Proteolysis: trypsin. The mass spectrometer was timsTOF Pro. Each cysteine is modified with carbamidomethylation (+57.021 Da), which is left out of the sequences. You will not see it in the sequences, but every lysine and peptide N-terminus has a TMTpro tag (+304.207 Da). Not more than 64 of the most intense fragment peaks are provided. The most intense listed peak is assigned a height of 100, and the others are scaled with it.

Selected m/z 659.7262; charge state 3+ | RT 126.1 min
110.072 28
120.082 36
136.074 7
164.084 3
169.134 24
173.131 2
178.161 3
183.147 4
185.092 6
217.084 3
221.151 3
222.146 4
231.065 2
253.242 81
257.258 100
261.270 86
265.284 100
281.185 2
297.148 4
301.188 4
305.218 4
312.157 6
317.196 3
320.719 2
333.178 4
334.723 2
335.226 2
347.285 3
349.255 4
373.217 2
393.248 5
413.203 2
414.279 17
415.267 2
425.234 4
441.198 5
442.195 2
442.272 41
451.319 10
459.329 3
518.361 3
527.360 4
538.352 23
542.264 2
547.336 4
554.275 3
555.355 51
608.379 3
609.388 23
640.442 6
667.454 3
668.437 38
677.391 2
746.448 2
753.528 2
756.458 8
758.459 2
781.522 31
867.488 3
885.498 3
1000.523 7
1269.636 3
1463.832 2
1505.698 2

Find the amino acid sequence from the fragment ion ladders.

The precursor appears at m/z 659.7262 with charge 3+; its neutral mass is 1976.157 Da.

y series, read from the C-terminus, beginning at water plus a proton (19.018):
y1 451.319: +432.301 = K(+304.21)
y2 538.352: +87.033 = S
y3 609.388: +71.036 = A
y4 756.458: +147.070 = F
y5 885.498: +129.040 = E
y6 1000.523: +115.025 = D
How far from the last y ion to MH+? 976.64 = residues not identified by this step

b-ion series, N-terminus onward, starting at 1.007 (a proton):
b1 442.272: +441.265 = H with the terminal +304.21
b2 555.355: +113.083 = L/I
b3 668.437: +113.082 = L/I
b4 781.522: +113.085 = L/I

b 781.522 plus y 1000.523 differs from the neutral mass plus two protons by 196.13 = tentatively P + V, order unknown

Combined: HLLL<gap 196.13>DEFASK. These steps give only the mass of each gap. Leu and Ile weigh the same, so both are written L.

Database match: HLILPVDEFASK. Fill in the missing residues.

Gap 196.13 -> PV (196.121)
The whole peptide comes to 1976.159 Da, against 1976.157 measured.

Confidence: 99%
Interpreted peaks: imm(H) (110.07); imm(F) (120.08); internal-PVD (312.16); b3 2+ (334.72); a1 (414.28); internal-PVDE (441.20); b1 (442.27); y1 (451.32); a2 (527.36); y2 (538.35); b2 (555.36); y3 (609.39); a3 (640.44); b3 (668.44); a4 (753.53); y4 (756.46); b4 (781.52); y5-H2O (867.49); y5 (885.50); y6 (1000.52)